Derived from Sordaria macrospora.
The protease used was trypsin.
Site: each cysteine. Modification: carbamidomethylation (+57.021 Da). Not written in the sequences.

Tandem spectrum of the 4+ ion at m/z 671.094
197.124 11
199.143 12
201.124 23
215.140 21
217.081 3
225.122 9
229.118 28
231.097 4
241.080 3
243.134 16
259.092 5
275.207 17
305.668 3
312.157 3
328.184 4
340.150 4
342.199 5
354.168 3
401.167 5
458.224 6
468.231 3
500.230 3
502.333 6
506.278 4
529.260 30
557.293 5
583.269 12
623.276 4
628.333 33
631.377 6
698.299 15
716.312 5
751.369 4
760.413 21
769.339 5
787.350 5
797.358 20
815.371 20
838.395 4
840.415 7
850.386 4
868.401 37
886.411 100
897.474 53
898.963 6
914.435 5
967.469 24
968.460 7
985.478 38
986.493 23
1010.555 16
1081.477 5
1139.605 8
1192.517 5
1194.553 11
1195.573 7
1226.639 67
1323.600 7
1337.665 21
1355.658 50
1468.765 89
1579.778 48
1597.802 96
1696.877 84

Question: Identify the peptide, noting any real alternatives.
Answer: EEVKDDVAVVEIESELHEENLKK
Match confidence: 0.99

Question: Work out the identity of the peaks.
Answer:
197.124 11 ?
199.143 12 internal VV
201.124 23 internal EV-28
215.140 21 internal EI-28
217.081 3 internal ES
225.122 9 internal EI-18
229.118 28 internal EV
231.097 4 a2
241.080 3 b2-18
243.134 16 internal EI
259.092 5 b2
275.207 17 y2
305.668 3 ?
312.157 3 ?
328.184 4 internal VVE
340.150 4 b3-18
342.199 5 internal VEI
354.168 3 ?
401.167 5 internal DDVA
458.224 6 internal VKDD
468.231 3 ?
500.230 3 ?
502.333 6 y4
506.278 4 ?
529.260 30 ?
557.293 5 ?
583.269 12 b5-18
623.276 4 ?
628.333 33 ?
631.377 6 y5
698.299 15 b6-18
716.312 5 b6
751.369 4 ?
760.413 21 y6
769.339 5 ?
787.350 5 ?
797.358 20 b7-18
815.371 20 b7
838.395 4 ?
840.415 7 y14-17^2
850.386 4 ?
868.401 37 b8-18
886.411 100 b8
897.474 53 y7
898.963 6 ?
914.435 5 ?
967.469 24 b9-18
968.460 7 b9-17
985.478 38 b9
986.493 23 ?
1010.555 16 y8
1081.477 5 ?
1139.605 8 y9
1192.517 5 ?
1194.553 11 ?
1195.573 7 b11-18
1226.639 67 y10
1323.600 7 ?
1337.665 21 y11-18
1355.658 50 y11
1468.765 89 y12
1579.778 48 y13-18
1597.802 96 y13
1696.877 84 y14

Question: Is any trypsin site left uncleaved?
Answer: missed=2; after K4 and K22.